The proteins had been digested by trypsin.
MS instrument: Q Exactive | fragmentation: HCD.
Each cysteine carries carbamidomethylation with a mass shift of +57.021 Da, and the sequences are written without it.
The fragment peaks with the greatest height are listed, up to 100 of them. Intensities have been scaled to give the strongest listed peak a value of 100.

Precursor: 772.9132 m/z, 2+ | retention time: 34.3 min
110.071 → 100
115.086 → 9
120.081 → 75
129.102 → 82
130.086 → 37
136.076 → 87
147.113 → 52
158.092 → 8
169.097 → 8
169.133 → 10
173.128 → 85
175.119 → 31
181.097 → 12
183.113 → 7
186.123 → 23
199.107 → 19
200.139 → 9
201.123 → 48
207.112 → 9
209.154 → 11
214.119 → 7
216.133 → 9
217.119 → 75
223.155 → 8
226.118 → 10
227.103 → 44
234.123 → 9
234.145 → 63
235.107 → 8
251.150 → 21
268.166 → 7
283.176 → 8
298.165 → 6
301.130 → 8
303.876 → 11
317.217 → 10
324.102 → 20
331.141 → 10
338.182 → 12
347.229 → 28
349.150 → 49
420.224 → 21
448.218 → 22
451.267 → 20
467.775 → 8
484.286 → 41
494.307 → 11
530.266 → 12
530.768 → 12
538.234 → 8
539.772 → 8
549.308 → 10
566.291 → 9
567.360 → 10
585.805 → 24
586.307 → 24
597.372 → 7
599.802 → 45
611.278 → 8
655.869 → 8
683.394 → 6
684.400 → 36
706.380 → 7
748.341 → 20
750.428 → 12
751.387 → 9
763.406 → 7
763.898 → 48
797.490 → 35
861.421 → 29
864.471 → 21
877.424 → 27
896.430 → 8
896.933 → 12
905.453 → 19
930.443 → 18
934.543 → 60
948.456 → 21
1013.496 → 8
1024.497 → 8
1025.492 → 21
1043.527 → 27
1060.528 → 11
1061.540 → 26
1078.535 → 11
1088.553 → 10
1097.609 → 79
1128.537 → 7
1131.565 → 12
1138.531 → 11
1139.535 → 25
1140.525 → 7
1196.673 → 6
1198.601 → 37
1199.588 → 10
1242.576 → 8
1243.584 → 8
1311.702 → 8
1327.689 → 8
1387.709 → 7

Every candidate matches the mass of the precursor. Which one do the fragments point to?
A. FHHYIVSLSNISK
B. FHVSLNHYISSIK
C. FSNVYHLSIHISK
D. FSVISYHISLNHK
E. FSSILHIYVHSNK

C, that is, FSNVYHLSIHISK.

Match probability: 0.99
Annotated peaks:
| m/z | ion |
|---|---|
| 110.071 | imm H |
| 120.081 | imm F |
| 129.102 | y(1)-H2O |
| 130.086 | y(1)-NH3 |
| 136.076 | imm Y |
| 147.113 | y(1) |
| 173.128 | int. LS-CO |
| 183.113 | int. LS-H2O |
| 186.123 | int. NV-CO |
| 201.123 | int. LS |
| 207.112 | a(2) |
| 214.119 | int. NV |
| 216.133 | y(2)-H2O |
| 217.119 | y(2)-NH3 |
| 223.155 | int. HL-CO |
| 234.145 | y(2) |
| 235.107 | b(2) |
| 251.150 | int. HL |
| 301.130 | int. YH |
| 331.141 | b(3)-H2O |
| 338.182 | int. HLS |
| 347.229 | y(3) |
| 349.150 | b(3) |
| 420.224 | a(4) |
| 448.218 | b(4) |
| 451.267 | int. HLSI |
| 467.775 | y(8)++ |
| 484.286 | y(4) |
| 549.308 | y(9)++ |
| 597.372 | y(5) |
| 599.802 | b(10)++ |
| 611.278 | b(5) |
| 655.869 | y(11)++ |
| 684.400 | y(6) |
| 748.341 | b(6) |
| 797.490 | y(7) |
| 861.421 | b(7) |
| 930.443 | b(8)-H2O |
| 934.543 | y(8) |
| 948.456 | b(8) |
| 1043.527 | b(9)-H2O |
| 1061.540 | b(9) |
| 1097.609 | y(9) |
| 1196.673 | y(10) |
| 1198.601 | b(10) |